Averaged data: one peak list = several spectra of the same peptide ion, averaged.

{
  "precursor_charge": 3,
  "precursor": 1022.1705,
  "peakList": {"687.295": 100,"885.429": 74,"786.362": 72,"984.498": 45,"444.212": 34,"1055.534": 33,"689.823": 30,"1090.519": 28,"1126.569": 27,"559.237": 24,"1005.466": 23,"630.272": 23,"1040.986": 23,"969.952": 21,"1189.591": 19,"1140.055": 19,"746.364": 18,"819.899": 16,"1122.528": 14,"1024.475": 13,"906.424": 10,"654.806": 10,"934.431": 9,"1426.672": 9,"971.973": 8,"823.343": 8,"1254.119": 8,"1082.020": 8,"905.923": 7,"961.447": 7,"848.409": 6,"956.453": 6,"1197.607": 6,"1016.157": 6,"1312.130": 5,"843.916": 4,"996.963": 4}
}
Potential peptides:
* GPSESHLDSLVGQALFGDGAAAVVVGADPDGR	0.99
PTMs: none | Molecular formula: C131H206N38O47 | Calculated monoisotopic mass: 3063.4898 Da | Matched intensity: 93% | Bonds covered: 17 of 31
Peak identities:
444.212,y4
559.237,y5
630.272,y6
687.295,y7
689.823,b14++
746.364,b15++
786.362,y8
819.899,b16++
823.343,b8
843.916,y18++
848.409,b17++
885.429,y9
905.923,b18++
906.424,b18++ iso1
934.431,b19++
969.952,b20++
971.973,y21++
984.498,y10
996.963,b21-NH3++
1005.466,b21++
1016.157,prec-H2O+++
1040.986,b22++
1055.534,y11
1090.519,b23++
1122.528,b11
1126.569,y12
1140.055,b24++
1189.591,b25++
1197.607,y13
1426.672,y16

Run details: Taxon: Zea mays. MS/MS fragmentation: CID.